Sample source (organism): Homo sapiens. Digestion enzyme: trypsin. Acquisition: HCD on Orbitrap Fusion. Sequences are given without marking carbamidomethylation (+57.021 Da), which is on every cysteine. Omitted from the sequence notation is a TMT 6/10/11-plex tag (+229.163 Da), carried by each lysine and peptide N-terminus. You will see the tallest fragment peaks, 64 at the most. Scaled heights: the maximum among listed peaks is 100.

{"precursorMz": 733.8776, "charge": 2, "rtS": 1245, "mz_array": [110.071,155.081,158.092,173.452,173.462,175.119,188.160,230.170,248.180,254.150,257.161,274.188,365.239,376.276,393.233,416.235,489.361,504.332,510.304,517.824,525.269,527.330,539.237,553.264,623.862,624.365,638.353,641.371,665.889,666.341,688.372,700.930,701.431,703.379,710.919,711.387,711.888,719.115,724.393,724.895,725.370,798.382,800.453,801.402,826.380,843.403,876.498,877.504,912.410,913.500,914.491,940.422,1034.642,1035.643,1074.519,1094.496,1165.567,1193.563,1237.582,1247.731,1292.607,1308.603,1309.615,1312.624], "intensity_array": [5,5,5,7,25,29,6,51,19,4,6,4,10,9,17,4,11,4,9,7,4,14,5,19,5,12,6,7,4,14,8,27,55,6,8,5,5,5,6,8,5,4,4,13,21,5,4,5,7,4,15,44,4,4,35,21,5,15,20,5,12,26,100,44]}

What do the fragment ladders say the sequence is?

Precursor m/z = 733.8776, charge = 2+, neutral mass = 1465.741 Da.

In the y series, reading runs from the C-terminus and begins at water plus a proton (19.018):
y1 175.119: +156.101 = R
y2 274.188: +99.069 = V
y? 527.330: +253.142 = possibly P + R (order not shown)
y? 641.371: +114.041 = N
y? 801.402: +160.031 = C(+57.02)
y? 914.491: +113.089 = L/I
y? 1074.519: +160.028 = C(+57.02)
Step from the last y ion to MH+: 392.23 = Y with the terminal +229.16

The b ions, taken from the N-terminus, build up from a proton (1.007):
b1 393.233: +392.226 = Y with the terminal +229.16
b2 553.264: +160.031 = C(+57.02)
b4 826.380: +273.116 = possibly C(+57.02) + L/I, or S + W (order not shown)
b5 940.422: +114.042 = N
b7 1094.496: +154.074 = possibly G + P (order not shown)
b8 1193.563: +99.067 = V
How far from the last b ion to MH+ minus water? 255.17 = possibly R + V (order not shown)

Together the steps give YCLCN<gap 154.074>VVR, with each open stretch written as its mass. I and L are not distinguished.

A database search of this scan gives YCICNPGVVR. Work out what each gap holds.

Gap 154.074 -> PG (154.074)
Calculated mass 1465.737 Da; observed 1465.741 Da.

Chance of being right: 0.99
Fragment ions:
175.119  y1
274.188  y2
527.330  y5
641.371  y6
801.402  y7
914.491  y8
1074.519  y9
393.233  b1
553.264  b2
826.380  b4
940.422  b5
1094.496  b7
1193.563  b8
158.092  y1-NH3
257.161  y2-NH3
510.304  y5-NH3
365.239  a1
525.269  a2
638.353  a3
798.382  a4
1165.567  a8
254.150  int PGV
230.170  whole tag